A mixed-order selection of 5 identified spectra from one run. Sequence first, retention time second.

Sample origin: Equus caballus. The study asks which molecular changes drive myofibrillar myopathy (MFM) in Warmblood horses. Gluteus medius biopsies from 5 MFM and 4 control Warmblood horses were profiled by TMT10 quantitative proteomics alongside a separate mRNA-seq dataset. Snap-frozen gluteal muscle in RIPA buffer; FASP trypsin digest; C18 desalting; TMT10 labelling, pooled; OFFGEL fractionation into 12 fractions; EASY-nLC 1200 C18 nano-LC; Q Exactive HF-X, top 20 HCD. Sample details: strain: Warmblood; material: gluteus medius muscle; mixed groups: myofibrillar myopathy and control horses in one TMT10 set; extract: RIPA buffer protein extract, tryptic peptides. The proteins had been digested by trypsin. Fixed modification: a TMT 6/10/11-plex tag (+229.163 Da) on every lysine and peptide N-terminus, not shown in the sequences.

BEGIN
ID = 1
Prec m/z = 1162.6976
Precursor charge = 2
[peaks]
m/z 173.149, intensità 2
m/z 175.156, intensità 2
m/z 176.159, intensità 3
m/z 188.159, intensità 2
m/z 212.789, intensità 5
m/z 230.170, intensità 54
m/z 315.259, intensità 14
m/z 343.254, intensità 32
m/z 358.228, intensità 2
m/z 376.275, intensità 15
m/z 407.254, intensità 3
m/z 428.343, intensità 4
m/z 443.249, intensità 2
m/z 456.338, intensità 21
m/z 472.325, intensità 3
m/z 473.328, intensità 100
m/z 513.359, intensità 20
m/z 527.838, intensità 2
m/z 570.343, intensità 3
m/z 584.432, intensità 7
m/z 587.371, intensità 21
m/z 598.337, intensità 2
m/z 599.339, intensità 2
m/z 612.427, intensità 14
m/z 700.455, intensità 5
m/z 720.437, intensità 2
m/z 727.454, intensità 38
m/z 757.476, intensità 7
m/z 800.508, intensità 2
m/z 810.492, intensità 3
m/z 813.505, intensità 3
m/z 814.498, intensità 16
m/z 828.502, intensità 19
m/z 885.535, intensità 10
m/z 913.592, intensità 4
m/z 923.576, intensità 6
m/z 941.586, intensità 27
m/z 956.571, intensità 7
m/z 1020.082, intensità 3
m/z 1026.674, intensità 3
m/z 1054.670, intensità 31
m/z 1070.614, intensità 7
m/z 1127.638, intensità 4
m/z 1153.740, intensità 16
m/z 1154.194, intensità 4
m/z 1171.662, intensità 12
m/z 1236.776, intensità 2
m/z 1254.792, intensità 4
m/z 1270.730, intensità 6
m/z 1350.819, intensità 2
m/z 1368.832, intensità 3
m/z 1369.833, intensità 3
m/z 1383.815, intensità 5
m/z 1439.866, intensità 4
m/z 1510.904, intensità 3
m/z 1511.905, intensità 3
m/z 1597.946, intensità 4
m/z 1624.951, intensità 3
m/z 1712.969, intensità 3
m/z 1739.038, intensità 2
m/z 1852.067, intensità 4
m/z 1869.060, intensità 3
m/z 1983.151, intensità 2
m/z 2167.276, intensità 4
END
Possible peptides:
* LLGVDTLLVTNAAGGLNPK 0.99
Identified fragments: 230.170 [intact tag], 315.259 [a1+], 343.254 [b1+], 376.275 [y1+], 428.343 [a2+], 443.249 [internal-DTLL], 456.338 [b2+], 473.328 [y2+], 513.359 [b3+], 570.343 [y3-NH3+], 584.432 [a4+], 587.371 [y3+], 612.427 [b4+], 700.455 [y4+], 727.454 [b5+], 757.476 [y5+], 800.508 [a6+], 810.492 [b6-H2O+], 814.498 [y6+], 828.502 [b6+], 885.535 [y7+], 913.592 [a7+], 923.576 [b7-H2O+], 941.586 [b7+], 956.571 [y8+], 1026.674 [a8+], 1054.670 [b8+], 1070.614 [y9+], 1153.740 [b9+], 1154.194 [precursor-NH3++], 1171.662 [y10+], 1236.776 [b10-H2O+], 1254.792 [b10+], 1270.730 [y11+], 1350.819 [b11-H2O+], 1368.832 [b11+], 1369.833 [b11+ isotope], 1383.815 [y12+], 1439.866 [b12+], 1510.904 [b13+], 1511.905 [b13+ isotope], 1597.946 [y14+], 1624.951 [b15+], 1712.969 [y15+], 1852.067 [b17+], 1869.060 [y17+]
RT: 90.7 min

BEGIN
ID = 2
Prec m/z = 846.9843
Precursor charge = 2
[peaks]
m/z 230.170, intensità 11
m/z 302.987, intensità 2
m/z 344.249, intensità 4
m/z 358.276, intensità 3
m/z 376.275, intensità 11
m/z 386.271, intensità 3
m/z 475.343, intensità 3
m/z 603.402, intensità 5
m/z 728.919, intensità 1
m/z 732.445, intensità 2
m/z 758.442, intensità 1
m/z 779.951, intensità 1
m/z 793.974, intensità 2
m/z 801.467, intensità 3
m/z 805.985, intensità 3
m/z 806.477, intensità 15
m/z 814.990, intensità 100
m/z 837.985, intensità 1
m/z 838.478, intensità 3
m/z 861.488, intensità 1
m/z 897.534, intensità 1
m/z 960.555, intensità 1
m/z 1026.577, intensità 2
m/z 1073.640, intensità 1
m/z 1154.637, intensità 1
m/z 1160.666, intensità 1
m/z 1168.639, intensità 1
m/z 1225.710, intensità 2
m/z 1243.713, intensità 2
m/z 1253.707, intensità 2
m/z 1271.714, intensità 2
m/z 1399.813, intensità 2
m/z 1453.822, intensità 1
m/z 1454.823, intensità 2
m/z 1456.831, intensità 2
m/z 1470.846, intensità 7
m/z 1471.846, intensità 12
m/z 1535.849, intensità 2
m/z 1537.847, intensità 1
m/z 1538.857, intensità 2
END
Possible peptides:
* RM(ox)SLVEEGAVK 0.99
Identified fragments: 230.170 [intact tag], 358.276 [a1+], 376.275 [y1+], 386.271 [b1+], 475.343 [y2+], 603.402 [y4+], 732.445 [y5+], 814.990 [precursor-CH4SO++], 837.985 [precursor-H2O++], 838.478 [precursor-NH3++], 861.488 [y6+], 897.534 [b6-CH4SO+], 960.555 [y7+], 1026.577 [b7-CH4SO+], 1073.640 [y8+], 1154.637 [b9-CH4SO+], 1160.666 [y9+], 1243.713 [y10-CH4SO+], 1253.707 [b10-CH4SO+]
RT: 40.5 min

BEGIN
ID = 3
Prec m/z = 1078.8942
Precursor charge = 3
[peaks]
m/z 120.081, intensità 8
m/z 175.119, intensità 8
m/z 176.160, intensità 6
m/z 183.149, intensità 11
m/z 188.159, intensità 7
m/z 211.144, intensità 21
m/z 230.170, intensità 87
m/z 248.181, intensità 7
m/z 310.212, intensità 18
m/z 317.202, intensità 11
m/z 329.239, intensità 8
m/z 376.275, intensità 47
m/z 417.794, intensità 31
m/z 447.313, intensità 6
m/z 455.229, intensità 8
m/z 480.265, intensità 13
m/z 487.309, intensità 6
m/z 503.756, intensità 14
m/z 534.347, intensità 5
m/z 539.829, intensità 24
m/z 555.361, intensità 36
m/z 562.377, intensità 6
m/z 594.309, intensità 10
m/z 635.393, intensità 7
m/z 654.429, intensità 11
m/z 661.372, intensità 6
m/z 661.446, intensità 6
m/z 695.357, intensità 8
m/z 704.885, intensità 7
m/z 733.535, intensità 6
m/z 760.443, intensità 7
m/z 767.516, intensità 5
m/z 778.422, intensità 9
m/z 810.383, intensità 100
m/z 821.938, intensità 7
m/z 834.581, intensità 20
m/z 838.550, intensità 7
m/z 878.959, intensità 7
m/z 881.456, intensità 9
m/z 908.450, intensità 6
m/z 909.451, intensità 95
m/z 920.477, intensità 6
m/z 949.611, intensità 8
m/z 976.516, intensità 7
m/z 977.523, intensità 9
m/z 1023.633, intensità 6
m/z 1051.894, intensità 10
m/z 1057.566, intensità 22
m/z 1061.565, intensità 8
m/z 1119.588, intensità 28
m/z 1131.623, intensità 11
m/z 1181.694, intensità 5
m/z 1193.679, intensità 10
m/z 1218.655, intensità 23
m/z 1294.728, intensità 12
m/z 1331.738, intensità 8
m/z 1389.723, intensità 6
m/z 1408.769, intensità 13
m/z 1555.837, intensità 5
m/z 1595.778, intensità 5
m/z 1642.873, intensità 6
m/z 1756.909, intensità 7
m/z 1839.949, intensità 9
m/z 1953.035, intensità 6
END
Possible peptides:
* SYNTDVPLVLM(ox)NSFNTDEDTKK 0.99
Identified fragments: 120.081 [imm F], 183.149 [internal-PL-CO], 211.144 [internal-PL], 230.170 [intact tag], 310.212 [internal-VPL], 317.202 [b1+], 376.275 [y1+], 417.794 [y3++], 480.265 [b2+], 539.829 [y5++], 594.309 [b3+], 695.357 [b4+], 704.885 [y8++], 733.535 [y2+], 778.422 [y9++], 810.383 [b5+], 821.938 [y10++], 834.581 [y3+], 878.959 [y11++], 881.456 [a6+], 909.451 [b6+], 949.611 [y4+], 1057.566 [precursor-CH4SO+++], 1119.588 [b8+], 1193.679 [y6+], 1218.655 [b9+], 1294.728 [y7+], 1331.738 [b10+], 1408.769 [y8+], 1555.837 [y9+], 1642.873 [y10+], 1756.909 [y11+], 1839.949 [y12-CH4SO+], 1953.035 [y13-CH4SO+]
RT: 74.6 min

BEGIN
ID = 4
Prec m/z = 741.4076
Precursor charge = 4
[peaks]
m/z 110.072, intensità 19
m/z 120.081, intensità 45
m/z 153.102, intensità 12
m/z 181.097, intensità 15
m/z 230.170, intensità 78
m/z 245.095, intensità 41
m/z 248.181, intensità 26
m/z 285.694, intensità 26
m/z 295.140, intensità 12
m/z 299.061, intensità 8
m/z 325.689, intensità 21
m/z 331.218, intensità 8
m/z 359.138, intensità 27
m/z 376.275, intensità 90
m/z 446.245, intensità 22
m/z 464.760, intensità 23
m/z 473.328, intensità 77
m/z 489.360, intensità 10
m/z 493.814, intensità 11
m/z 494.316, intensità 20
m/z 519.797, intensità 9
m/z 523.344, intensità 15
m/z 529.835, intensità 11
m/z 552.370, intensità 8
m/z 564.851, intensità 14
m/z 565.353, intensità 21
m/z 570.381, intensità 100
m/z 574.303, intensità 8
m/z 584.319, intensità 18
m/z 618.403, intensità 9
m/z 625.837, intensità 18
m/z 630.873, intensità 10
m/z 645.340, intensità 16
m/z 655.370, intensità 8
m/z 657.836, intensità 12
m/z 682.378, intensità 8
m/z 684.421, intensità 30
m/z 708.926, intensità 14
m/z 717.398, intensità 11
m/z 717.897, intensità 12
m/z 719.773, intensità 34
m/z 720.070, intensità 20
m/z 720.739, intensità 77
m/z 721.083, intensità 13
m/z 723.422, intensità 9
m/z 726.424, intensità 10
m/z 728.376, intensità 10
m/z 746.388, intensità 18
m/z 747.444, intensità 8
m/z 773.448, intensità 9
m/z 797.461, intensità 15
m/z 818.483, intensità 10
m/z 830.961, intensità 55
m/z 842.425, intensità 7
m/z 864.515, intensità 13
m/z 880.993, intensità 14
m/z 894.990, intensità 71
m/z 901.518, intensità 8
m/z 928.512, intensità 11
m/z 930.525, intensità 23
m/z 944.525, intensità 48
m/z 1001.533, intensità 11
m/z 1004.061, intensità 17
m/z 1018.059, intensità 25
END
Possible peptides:
* TDAGATLTVKEDQVFPM(ox)NPPK 0.99
Identified fragments: 120.081 [imm F], 230.170 [intact tag], 245.095 [internal-PM(ox)], 285.694 [y3++], 331.218 [b1+], 359.138 [internal-PM(ox)N], 376.275 [y1+], 446.245 [b2+], 464.760 [y6++], 473.328 [y2+], 552.370 [y3-H2O+], 570.381 [y3+], 574.303 [b4+], 645.340 [b5+], 684.421 [y4+], 708.926 [b10++], 728.376 [b6-H2O+], 746.388 [b6+], 773.448 [b11++], 830.961 [b12++], 864.515 [y6-CH4SO+], 894.990 [b13++], 928.512 [y6+], 944.525 [b14++], 1018.059 [b15++]
RT: 66.9 min

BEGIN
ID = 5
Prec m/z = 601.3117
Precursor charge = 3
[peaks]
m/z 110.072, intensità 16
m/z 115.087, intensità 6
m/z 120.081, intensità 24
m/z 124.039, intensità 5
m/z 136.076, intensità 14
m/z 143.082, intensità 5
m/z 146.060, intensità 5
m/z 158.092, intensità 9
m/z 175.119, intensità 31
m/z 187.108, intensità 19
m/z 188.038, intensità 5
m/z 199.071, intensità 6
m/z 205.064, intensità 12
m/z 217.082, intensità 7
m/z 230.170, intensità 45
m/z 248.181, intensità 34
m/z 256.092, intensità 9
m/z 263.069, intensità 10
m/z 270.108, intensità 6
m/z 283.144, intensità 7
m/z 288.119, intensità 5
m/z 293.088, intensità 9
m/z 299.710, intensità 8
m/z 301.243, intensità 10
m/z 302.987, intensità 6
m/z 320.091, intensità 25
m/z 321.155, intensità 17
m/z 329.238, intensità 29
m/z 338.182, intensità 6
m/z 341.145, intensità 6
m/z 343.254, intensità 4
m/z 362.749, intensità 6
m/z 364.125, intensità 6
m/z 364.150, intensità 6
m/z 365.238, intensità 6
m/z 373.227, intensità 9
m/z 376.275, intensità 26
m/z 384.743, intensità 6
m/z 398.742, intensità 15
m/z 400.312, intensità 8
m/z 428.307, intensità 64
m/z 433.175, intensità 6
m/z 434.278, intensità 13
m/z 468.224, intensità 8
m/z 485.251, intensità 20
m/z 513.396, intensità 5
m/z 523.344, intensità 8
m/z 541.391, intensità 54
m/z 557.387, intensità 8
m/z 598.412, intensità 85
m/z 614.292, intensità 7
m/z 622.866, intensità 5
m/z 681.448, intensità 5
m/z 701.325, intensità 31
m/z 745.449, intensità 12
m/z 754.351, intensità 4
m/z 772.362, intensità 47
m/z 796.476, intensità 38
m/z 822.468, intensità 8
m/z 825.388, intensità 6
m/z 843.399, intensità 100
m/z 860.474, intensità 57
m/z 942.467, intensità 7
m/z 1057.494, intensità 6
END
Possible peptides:
* VVIGM(ox)DVAASEFYR 0.99
Identified fragments: 115.087 [internal-AA-CO], 120.081 [imm F], 136.076 [imm Y], 143.082 [internal-AA], 158.092 [y1-NH3+], 175.119 [y1+], 199.071 [internal-SE-H2O], 205.064 [internal-GM(ox)], 217.082 [internal-SE], 230.170 [intact tag], 263.069 [internal-M(ox)D], 270.108 [internal-ASE-H2O], 288.119 [internal-ASE], 301.243 [a1+], 320.091 [internal-GM(ox)D], 321.155 [y2-NH3+], 329.238 [b1+], 338.182 [y2+], 364.150 [internal-SEF], 400.312 [a2+], 428.307 [b2+], 433.175 [internal-IGM(ox)D], 468.224 [y3-NH3+], 485.251 [y3+], 513.396 [a3+], 541.391 [b3+], 598.412 [b4+], 614.292 [y4+], 681.448 [b5-CH4SO+], 701.325 [y5+], 745.449 [b5+], 754.351 [y6-H2O+], 772.362 [y6+], 796.476 [b6-CH4SO+], 825.388 [y7-H2O+], 843.399 [y7+], 860.474 [b6+], 942.467 [y8+], 1057.494 [y9+]
RT: 72.6 min